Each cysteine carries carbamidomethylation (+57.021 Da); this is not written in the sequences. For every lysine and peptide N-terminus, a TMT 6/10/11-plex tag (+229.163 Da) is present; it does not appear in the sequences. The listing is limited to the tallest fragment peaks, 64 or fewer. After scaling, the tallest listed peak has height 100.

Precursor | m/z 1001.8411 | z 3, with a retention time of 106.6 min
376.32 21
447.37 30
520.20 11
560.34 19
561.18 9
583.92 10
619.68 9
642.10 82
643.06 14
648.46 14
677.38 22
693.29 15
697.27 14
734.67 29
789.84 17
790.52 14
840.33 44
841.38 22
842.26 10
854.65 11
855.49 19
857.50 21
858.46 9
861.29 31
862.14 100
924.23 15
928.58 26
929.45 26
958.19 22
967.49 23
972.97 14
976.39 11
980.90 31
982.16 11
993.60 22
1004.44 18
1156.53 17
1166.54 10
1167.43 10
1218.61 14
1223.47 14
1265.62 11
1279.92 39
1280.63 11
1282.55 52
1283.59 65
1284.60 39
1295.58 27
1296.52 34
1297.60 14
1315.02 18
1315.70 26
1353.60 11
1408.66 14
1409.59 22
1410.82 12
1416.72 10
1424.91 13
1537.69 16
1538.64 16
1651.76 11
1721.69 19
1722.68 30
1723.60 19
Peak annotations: y1+ = 376.32, y2+ = 447.37, y3+ = 560.34, y3+ isotope = 561.18, b7++ = 583.92, y9++ = 642.10, b8++ = 648.46, y10++ = 677.38, b4+ = 693.29, y11++ = 734.67, b5+ = 840.33, b5+ isotope = 841.38, y5+ = 857.50, y5+ isotope = 858.46, b12++ = 861.29, y6+ = 928.58, y17++ = 1156.53, b7+ = 1166.54, y9-NH3+ = 1265.62, y9+ = 1282.55, b8+ = 1295.58, b20++ = 1315.02, y10+ = 1353.60, b9+ = 1408.66
Candidate: NYSVFYYEIQNAPEQACHLAK 99%
PTMs: only the fixed ones | Elemental formula: C131[13C]8H205N31[15N]2O39S | Precursor error: +0.4 ppm | Matched intensity: 40% | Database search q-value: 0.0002 | Protein: 14-3-3 protein gamma (Ywhag, P61982) | Organism: Mus musculus | Neutral mass: 3002.501 Da | Cleavage: one end was not made by the enzyme | Residues the ladder does not order: N1-V4, P13-Q15, C17-H18

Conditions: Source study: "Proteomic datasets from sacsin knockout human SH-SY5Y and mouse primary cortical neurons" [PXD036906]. Sample origin: Mus musculus. The proteins had been digested by trypsin. MS2 fragmentation method: CID. Low-resolution MS/MS; allow 0.5 m/z on fragment masses.